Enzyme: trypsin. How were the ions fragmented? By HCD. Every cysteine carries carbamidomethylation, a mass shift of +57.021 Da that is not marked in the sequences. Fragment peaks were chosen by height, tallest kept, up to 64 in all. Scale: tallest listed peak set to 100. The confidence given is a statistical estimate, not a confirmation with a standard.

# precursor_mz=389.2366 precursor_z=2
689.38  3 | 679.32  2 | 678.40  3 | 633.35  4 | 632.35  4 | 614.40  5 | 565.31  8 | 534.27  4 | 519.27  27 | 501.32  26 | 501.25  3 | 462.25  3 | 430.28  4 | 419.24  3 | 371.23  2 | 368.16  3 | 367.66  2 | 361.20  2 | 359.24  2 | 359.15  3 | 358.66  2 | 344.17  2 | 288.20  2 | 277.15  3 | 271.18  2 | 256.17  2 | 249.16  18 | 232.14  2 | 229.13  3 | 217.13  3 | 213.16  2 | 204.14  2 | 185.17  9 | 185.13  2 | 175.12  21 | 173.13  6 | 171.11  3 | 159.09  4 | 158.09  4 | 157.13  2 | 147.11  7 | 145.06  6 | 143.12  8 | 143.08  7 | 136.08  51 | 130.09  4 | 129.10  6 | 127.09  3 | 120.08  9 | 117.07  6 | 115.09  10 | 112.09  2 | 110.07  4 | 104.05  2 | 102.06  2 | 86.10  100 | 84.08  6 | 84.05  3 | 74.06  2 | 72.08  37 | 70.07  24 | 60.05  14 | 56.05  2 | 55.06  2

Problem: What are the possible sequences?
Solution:
1. YLAALAR (98%)

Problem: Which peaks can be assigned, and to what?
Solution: 86.10 L/I immonium; 136.08 Y immonium; 501.32 y5; 175.12 y1; 249.16 a2; 115.09 AA-CO internal; 143.08 AA internal; 614.40 y6; 430.28 y4; 158.09 y1-NH3; 277.15 b2; 229.13 y2-NH3; 112.09 R-NH3 immonium; 359.24 y3; 185.13 LA internal; 256.17 LAA internal; 157.13 LA-CO internal

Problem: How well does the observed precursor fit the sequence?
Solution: A theoretical m/z of 389.2345 puts the error at +5.4 ppm.

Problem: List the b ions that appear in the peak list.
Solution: b2.

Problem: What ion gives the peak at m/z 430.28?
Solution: mz=430.28; ion=y4; description=the last 4 residues (ALAR), charge 1+